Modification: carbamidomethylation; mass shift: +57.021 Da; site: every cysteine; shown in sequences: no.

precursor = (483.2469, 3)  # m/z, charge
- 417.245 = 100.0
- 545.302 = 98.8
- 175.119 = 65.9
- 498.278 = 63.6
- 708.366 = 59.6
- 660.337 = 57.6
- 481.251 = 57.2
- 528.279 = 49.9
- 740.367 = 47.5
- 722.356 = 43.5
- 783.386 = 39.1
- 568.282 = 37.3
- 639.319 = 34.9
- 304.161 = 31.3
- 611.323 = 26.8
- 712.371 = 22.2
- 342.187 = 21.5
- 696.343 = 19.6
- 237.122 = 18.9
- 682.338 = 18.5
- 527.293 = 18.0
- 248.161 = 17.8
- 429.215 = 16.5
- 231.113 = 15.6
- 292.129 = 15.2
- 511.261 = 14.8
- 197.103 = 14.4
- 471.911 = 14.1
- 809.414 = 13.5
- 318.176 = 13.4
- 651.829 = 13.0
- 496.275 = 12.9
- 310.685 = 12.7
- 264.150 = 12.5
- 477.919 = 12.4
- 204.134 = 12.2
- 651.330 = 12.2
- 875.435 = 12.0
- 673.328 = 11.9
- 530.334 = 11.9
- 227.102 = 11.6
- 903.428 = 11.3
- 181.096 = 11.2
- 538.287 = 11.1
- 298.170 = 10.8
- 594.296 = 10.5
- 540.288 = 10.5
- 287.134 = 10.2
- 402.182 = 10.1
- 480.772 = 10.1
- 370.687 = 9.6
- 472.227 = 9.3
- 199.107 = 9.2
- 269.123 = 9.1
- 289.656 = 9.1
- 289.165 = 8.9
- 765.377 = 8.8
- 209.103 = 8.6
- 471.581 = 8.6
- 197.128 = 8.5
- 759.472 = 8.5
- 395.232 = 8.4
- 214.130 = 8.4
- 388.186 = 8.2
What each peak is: [(175.119, "y1"), (304.161, "y2"), (417.245, "y3"), (545.302, "y4"), (708.366, "y5"), (809.414, "y6"), (660.337, "y11(2+)"), (342.187, "b4"), (568.282, "b6"), (639.319, "b7"), (740.367, "b8"), (370.687, "b8(2+)"), (903.428, "b9"), (287.134, "y2-NH3"), (527.293, "y4-H2O"), (528.279, "y4-NH3"), (264.150, "y4-H2O(2+)"), (651.330, "y11-H2O(2+)"), (651.829, "y11-NH3(2+)"), (722.356, "b8-H2O"), (540.288, "a6"), (611.323, "a7"), (712.371, "a8"), (875.435, "a9"), (199.107, "int PE-CO"), (214.130, "int GR"), (227.102, "int PE"), (292.129, "int YQ")]
Top candidate: GAGRPEATYQLER
Confidence in the match: 0.99
Lower-ranked matches: none found
Elemental formula: C61H98N20O21
Mass error: -1.8 ppm
Matched intensity: 61%
Bond coverage: 9 of 12
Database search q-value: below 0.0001
Stretches of unproven order: G1-A2, G3-R4, P5-E6
Likely co-fragmented peptide: QVRNPATGETFTK, 3+, precursor 483.59. Ions: y2 248.161, y4 496.275, b4 498.278, y6 682.338, y7 783.386

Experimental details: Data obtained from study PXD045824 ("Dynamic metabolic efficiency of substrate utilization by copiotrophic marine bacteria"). Species in the dataset: Alteromonas macleodii and Ruegeria pomeroyi DSS-3. Sample conditions: strain: DSS-3; material: cells; medium: acetate. Digested with trypsin. Mass spectrometer: Orbitrap Fusion.